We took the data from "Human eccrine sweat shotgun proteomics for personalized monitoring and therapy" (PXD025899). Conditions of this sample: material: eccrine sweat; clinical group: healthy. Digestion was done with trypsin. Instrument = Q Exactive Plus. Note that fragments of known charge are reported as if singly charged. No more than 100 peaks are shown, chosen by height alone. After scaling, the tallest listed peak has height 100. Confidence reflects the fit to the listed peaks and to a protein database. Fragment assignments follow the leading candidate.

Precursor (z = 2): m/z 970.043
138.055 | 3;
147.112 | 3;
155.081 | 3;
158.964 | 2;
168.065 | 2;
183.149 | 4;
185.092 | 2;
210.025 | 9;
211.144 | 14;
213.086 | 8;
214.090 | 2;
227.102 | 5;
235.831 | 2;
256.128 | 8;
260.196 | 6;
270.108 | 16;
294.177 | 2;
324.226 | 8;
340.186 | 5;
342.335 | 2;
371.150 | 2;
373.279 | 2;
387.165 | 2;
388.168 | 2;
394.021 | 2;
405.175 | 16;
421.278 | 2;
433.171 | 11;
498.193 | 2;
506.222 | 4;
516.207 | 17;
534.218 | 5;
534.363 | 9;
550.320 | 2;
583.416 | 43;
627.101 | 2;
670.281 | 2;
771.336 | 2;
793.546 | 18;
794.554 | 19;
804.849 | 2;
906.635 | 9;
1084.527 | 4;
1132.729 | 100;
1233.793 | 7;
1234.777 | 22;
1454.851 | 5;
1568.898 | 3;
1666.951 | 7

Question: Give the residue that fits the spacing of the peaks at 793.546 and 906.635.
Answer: The step is 113.089; leucine or isoleucine (L/I) has residue mass 113.084 and matches it.

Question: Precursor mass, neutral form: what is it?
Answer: 1938.071 Da, where the mass equals 2 times (m/z − 1.00728).

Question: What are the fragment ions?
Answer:
y1: 147.112
y2: 260.196
y3: 373.279
y5: 583.416
y7: 793.546
y8: 906.635
y10: 1132.729
y14: 1568.898
b2-H2O: 155.081
b3-H2O: 256.128
int(LP-CO): 183.149
int(PD-CO): 185.092
int(LP): 211.144
int(PD): 213.086
int(PE): 227.102
int(PDG): 270.108
int(LPL): 324.226
int(PEL): 340.186
int(LPLP): 421.278
int(PDGY): 433.171
int(PDGYT): 534.218
int(PLPLI): 534.363
int(PELPL): 550.320
int(PD) isotope: 214.090

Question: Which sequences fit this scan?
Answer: ATTPDGYTPELPLPLIIK
Confidence: near certain
Also possible: nothing close

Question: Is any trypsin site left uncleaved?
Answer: The peptide contains none.

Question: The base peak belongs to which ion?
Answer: The signal at m/z 1132.729 corresponds to y10, namely the last 10 residues (PELPLPLIIK), charge 1+.

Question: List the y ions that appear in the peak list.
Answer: y1, y2, y3, y5, y7, y8, y10 and y14.

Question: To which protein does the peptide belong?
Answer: Desmocollin-2 (DSC2, Q02487), residues 215 to 232.